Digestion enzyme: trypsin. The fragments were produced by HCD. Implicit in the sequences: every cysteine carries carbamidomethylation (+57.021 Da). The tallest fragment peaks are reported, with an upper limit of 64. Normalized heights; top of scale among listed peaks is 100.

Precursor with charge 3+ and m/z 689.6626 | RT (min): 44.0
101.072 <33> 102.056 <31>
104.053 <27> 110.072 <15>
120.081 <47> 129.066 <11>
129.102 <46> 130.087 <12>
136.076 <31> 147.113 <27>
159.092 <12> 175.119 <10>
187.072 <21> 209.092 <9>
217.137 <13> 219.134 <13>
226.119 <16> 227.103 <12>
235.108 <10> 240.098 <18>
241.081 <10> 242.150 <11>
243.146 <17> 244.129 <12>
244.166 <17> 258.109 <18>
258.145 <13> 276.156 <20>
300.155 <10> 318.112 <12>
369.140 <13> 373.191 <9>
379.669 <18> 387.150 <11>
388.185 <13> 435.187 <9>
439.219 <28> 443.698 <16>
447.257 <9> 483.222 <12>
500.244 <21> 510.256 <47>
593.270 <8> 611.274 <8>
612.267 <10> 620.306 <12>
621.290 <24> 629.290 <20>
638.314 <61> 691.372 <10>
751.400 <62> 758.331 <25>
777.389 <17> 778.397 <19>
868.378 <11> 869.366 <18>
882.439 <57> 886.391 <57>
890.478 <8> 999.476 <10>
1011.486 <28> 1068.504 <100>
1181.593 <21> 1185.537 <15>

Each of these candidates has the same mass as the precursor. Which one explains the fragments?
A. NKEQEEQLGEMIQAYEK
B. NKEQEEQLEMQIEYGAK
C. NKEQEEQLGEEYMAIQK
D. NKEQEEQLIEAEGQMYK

A
Count the b and y ions that match: 20 for A, 11 for B, 15 for C and 11 for D.

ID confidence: 0.99
Assignments:
1068.504 y9
751.400 y6
638.314 y5
882.439 y7
886.391 b7
510.256 y4
129.102 y1-H2O
101.072 imm. Q
136.076 imm. Y
102.056 imm. E
439.219 y3
1011.486 y8
147.113 y1
104.053 imm. M
758.331 b6
621.290 y5-NH3
500.244 b4
1181.593 y10
187.072 internal GE
276.156 y2
629.290 b5
240.098 internal EQ-H2O
379.669 b6²⁺
258.109 internal EQ
869.366 b7-NH3
243.146 b2
443.698 b7²⁺
226.119 b2-NH3
1185.537 b10
369.140 internal EQE-H2O
258.145 y2-H2O
620.306 y5-H2O
483.222 b4-NH3
130.087 y1-NH3
318.112 internal GEM
387.150 internal EQE
868.378 b7-H2O
242.150 internal QL
999.476 b8
235.108 internal AY
300.155 internal LGE
612.267 b5-NH3
435.187 b7-NH3²⁺
373.191 internal MIQ
611.274 b5-H2O
593.270 b10²⁺